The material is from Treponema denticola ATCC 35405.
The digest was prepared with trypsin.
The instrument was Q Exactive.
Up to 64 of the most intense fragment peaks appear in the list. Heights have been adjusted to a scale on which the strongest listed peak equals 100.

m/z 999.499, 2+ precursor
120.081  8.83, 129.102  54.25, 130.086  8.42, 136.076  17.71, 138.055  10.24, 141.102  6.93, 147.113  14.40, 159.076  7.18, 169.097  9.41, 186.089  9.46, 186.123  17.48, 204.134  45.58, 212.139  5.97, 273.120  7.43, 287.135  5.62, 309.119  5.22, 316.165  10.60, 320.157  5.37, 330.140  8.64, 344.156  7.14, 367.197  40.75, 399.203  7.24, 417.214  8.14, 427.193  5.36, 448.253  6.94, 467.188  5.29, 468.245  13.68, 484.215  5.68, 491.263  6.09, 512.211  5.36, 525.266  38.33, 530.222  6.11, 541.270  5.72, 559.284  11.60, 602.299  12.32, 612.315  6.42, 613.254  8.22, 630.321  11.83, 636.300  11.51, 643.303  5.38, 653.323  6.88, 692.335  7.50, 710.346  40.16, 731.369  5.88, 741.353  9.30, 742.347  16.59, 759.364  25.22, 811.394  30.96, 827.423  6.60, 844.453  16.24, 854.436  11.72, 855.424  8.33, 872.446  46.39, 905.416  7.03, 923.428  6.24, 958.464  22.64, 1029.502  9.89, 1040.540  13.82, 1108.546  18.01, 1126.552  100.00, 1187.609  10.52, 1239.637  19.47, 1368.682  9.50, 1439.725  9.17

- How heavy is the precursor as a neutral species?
  The expression (m/z − 1.00728) × 2 evaluates to 1996.983 Da.

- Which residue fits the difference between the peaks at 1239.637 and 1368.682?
  The spacing of 129.045 matches glutamate (E), whose residue mass is 129.043.

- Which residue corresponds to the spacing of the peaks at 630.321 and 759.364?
  The gap amounts to 129.043; the matching residue is glutamate (E) at residue mass 129.043.

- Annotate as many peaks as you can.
  1126.552 [y(11)] | 129.102 [y(1)-H2O] | 872.446 [b(9)] | 204.134 [y(2)] | 367.197 [y(3)] | 710.346 [y(7)] | 525.266 [y(5)] | 811.394 [y(8)] | 759.364 [b(8)] | 958.464 [y(9)] | 1239.637 [y(12)] | 1108.546 [y(11)-H2O] | 136.076 [immonium Y] | 186.123 [y(2)-H2O] | 844.453 [a(9)] | 147.113 [y(1)] | 1040.540 [b(11)] | 468.245 [y(4)] | 630.321 [b(7)] | 854.436 [b(9)-H2O] | 559.284 [b(6)] | 636.300 [y(6)-NH3] | 316.165 [internal PAF] | 1187.609 [b(12)] | 1029.502 [y(10)] | 1368.682 [y(13)] | 186.089 [internal GQ] | 169.097 [internal PA] | 741.353 [b(8)-H2O] | 1439.725 [y(14)] | 120.081 [immonium F] | 330.140 [internal GSGQ] | 130.086 [y(1)-NH3] | 855.424 [b(9)-NH3] | 417.214 [internal PAFT] | 692.335 [y(7)-H2O] | 273.120 [internal SGQ] | 159.076 [internal TG] | 344.156 [internal SGQA] | 141.102 [internal PA-CO] | 653.323 [y(6)] | 612.315 [b(7)-H2O] | 212.139 [b(2)-H2O] | 731.369 [a(8)] | 541.270 [b(6)-H2O] | 287.135 [internal TGQ]

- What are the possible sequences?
  KTGSGQAELPAFTGQGTYGK (prob. 0.99)

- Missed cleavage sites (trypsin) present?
  1, C-terminal to K1.

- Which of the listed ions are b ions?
  b6, b7, b8, b9, b11 and b12.

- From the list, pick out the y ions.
  y1, y2, y3, y4, y5, y6, y7, y8, y9, y10, y11, y12, y13 and y14.